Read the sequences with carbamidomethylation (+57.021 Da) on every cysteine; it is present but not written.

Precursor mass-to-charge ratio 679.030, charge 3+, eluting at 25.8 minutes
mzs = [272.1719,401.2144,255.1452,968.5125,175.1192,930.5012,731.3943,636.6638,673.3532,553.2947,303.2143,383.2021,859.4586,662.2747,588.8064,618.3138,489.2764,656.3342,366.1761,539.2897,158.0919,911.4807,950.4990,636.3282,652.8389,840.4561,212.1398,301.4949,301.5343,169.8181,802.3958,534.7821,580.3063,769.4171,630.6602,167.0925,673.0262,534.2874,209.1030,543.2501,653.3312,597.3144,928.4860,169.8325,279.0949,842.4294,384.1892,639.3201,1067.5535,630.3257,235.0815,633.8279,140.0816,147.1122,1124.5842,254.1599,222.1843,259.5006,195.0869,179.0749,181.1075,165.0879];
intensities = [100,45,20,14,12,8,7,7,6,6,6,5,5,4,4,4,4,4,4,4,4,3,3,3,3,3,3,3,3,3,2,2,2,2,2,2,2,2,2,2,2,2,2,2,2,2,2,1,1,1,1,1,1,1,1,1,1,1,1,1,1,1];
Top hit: QREEIIAAGHAQIEADRK
Estimated confidence: strong, 85%
Other contenders: QREEIIAAGHAQLEADRK (very weak, 15%)
The sequence fits with Ile and with Leu.
PTMs: none | Molecular formula: C85H143N29O29 | Calculated monoisotopic mass: 2034.0606 Da | Backbone bonds with an ion: 13 of 17 | Neutral mass: 2034.068 Da | Order taken from the database: Q1-E4, A15-D16
What each peak is (first sequence):
147.1122,y1
167.0925,GH-28 internal
181.1075,HA-28 internal
195.0869,GH internal
209.1030,HA internal
303.2143,y2
401.2144,y3-17
489.2764,y4
534.2874,y9^2
543.2501,b4
553.2947,b10^2
588.8064,b11^2
618.3138,y5
633.8279,y12^2
652.8389,b12^2
656.3342,b5
673.0262,precursor-18^3
673.3532,precursor-17^3
731.3943,y6
769.4171,b6
840.4561,b7
842.4294,y7-17
859.4586,y7
911.4807,b8
930.5012,y8
950.4990,b9-18
968.5125,b9
1067.5535,y9
1124.5842,y10

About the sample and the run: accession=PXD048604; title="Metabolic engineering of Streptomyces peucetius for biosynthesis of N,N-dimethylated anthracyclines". The sample was obtained from Streptomyces peucetius subsp. caesius. Peptides were generated by digestion with trypsin. Fragmentation: HCD; instrument: Q Exactive HF.